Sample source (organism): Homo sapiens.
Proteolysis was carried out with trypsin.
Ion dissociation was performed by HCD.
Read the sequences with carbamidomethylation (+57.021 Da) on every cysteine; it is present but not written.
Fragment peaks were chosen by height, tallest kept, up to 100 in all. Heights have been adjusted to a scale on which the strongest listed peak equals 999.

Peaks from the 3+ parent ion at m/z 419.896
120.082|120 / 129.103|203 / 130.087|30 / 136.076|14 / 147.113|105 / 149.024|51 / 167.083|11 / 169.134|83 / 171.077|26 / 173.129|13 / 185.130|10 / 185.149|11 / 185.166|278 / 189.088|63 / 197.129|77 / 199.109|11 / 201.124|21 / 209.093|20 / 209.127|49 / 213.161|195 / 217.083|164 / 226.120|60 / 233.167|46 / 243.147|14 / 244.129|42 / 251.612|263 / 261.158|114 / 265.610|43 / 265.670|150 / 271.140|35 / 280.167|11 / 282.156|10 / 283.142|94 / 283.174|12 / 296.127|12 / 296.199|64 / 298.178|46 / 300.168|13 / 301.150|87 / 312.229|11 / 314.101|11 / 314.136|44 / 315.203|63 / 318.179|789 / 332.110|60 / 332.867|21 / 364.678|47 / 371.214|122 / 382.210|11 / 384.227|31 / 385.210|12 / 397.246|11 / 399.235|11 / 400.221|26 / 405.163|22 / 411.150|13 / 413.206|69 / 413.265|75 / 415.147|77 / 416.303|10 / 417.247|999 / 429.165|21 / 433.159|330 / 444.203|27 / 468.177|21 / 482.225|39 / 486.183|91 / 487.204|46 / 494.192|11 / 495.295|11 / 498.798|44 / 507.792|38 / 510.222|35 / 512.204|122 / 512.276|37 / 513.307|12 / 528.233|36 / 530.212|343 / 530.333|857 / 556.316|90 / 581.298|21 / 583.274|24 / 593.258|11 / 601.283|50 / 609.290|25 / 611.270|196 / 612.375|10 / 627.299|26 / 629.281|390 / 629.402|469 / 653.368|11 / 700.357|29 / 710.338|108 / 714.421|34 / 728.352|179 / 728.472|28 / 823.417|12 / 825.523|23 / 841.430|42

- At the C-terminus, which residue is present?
  Lysine (K)

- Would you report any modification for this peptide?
  No, nothing to report.

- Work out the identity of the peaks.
  417.247 -> y4+ | 530.333 -> y5+ | 318.179 -> y3+ | 629.402 -> y6+ | 629.281 -> b6+ | 530.212 -> b5+ | 433.159 -> b4+ | 185.166 -> internal VL-CO | 129.103 -> y1-H2O+ | 611.270 -> b6-H2O+ | 213.161 -> internal VL | 728.352 -> b7+ | 217.083 -> b2+ | 265.670 -> y5++ | 512.204 -> b5-H2O+ | 261.158 -> y2+ | 710.338 -> b7-H2O+ | 147.113 -> y1+ | 301.150 -> y3-NH3+ | 169.134 -> internal PV-CO | 197.129 -> internal PV | 415.147 -> b4-H2O+ | 413.265 -> y8++ | 413.206 -> internal DTPV | 296.199 -> internal PVV | 315.203 -> y6++ | 189.088 -> a2+ | 332.110 -> b3+ | 601.283 -> a6+ | 209.127 -> y4++ | 298.178 -> internal TPV | 314.136 -> internal DTP | 244.129 -> y2-NH3+ | 841.430 -> b8+ | 271.140 -> internal VGN | 384.227 -> internal LVGN | 130.087 -> y1-NH3+ | 700.357 -> a7+ | 728.472 -> y7+ | 400.221 -> y4-NH3+ | 825.523 -> y8+ | 405.163 -> a4+ | 429.165 -> internal DDTP | 243.147 -> y2-H2O+ | 300.168 -> y3-H2O+ | 823.417 -> b8-H2O+ | 513.307 -> y5-NH3+ | 296.127 -> internal DTP-H2O | 280.167 -> internal TPV-H2O | 399.235 -> y4-H2O+ | 397.246 -> internal TPVV | 314.101 -> b3-H2O+ | 199.109 -> internal TP | 312.229 -> internal VVL | 612.375 -> y6-NH3+

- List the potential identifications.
  TDDTPVVLVGNK
Reliability: very high, 99%

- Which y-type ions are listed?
  y1, y2, y3, y4, y5, y6, y7 and y8.

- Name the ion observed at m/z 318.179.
  The peak at m/z 318.179 belongs to y3+, i.e. the last 3 residues (GNK), charge 1+.

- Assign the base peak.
  The annotation at m/z 417.247 is y4+, which stands for the last 4 residues (VGNK), charge 1+.

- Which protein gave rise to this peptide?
  GTP-binding protein Rit1 (RIT1, Q92963), residues 124 to 135.